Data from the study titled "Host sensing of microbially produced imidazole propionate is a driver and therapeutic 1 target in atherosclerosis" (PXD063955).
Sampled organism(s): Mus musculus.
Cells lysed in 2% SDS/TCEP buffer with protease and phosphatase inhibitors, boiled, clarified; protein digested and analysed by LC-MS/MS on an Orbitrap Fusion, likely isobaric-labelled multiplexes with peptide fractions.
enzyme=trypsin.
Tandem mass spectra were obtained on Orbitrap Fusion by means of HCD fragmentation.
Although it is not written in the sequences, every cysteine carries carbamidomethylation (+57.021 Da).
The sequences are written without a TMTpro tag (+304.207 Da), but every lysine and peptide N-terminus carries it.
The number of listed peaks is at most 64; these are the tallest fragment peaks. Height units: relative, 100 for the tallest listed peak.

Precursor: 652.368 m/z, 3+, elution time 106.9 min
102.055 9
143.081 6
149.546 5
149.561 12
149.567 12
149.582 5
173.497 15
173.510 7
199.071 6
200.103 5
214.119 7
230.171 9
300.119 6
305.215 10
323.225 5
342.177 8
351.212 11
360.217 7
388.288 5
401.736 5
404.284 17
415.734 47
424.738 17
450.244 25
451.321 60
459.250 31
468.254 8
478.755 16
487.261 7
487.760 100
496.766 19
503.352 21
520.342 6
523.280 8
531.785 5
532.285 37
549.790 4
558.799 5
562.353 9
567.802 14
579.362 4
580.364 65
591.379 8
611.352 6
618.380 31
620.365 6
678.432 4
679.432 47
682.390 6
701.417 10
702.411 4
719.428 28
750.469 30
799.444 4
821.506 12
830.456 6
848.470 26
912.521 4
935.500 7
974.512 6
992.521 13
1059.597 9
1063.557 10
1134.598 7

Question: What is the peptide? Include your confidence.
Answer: {"VVDTESGAAAAVEK": "99%"}

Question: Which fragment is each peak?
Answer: 451.321 -> y1; 580.364 -> y2; 679.432 -> y3; 750.469 -> y4; 821.506 -> y5; 404.284 -> b1; 503.352 -> b2; 618.380 -> b3; 719.428 -> b4; 848.470 -> b5; 935.500 -> b6; 992.521 -> b7; 1063.557 -> b8; 1134.598 -> b9; 562.353 -> y2-H2O; 701.417 -> b4-H2O; 830.456 -> b5-H2O; 974.512 -> b7-H2O; 143.081 -> internal AA; 200.103 -> internal GAA; 214.119 -> internal AAA; 102.055 -> imm. E; 305.215 -> whole tag